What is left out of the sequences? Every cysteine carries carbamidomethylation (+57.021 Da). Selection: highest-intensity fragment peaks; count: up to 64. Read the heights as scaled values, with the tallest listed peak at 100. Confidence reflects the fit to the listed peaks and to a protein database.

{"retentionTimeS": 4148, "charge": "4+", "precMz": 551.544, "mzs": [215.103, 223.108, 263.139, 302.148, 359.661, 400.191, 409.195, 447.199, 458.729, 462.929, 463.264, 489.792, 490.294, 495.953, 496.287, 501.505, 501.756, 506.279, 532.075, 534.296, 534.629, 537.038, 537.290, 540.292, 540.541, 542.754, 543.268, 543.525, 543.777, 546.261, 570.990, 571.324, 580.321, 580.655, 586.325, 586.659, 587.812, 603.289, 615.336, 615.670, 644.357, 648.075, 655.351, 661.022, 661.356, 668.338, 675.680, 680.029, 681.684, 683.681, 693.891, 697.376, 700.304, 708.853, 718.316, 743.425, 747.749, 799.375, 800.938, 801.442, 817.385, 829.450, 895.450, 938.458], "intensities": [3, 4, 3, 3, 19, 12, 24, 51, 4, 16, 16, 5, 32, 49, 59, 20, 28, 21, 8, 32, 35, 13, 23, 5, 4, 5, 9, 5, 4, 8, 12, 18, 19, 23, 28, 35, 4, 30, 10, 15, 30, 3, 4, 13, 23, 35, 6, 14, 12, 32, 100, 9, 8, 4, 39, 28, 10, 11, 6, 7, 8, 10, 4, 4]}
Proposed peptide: KYLRDIQAEGLVVDGVSHGF
Probability: 0.99
Bonds covered: 11 of 19; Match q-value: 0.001; Organism: Chlamydomonas reinhardtii; Observed mass: 2202.147 Da; Residues whose order the peaks leave open: K1-E9
Assignments: 223.108: y2 | 447.199: y4 | 603.289: y6 | 302.148: y6^2+ | 718.316: y7 | 359.661: y7^2+ | 817.385: y8 | 409.195: y8^2+ | 458.729: y9^2+ | 543.777: y11^2+ | 587.812: b10^2+ | 644.357: b11^2+ | 693.891: b12^2+ | 462.929: b12^3+ | 743.425: b13^2+ | 495.953: b13^3+ | 800.938: b14^2+ | 534.296: b14^3+ | 829.450: b15^2+ | 586.325: b16^3+ | 615.336: b17^3+ | 661.022: b18^3+ | 680.029: b19^3+ | 700.304: y7-18 | 799.375: y8-18 | 400.191: y8-18^2+ | 215.103: int. VD | 463.264: b12^3+ isotope | 496.287: b13^3+ isotope | 534.629: b14^3+ isotope | 586.659: b16^3+ isotope | 615.670: b17^3+ isotope | 661.356: b18^3+ isotope | 801.442: b14^2+ isotope

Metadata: Source organism: Chlamydomonas reinhardtii. Sample details: run type: fraction series; strain: UTEX 90; material: whole-cell native extract; treatment: DSSO crosslinking (0.5 mM, 1 hour); extract: size exclusion chromatography fraction of native extract; fraction: SEC fraction 14. The protease used was chymotrypsin. The mass spectrometer used was Orbitrap Fusion Lumos, with CID as the fragmentation method.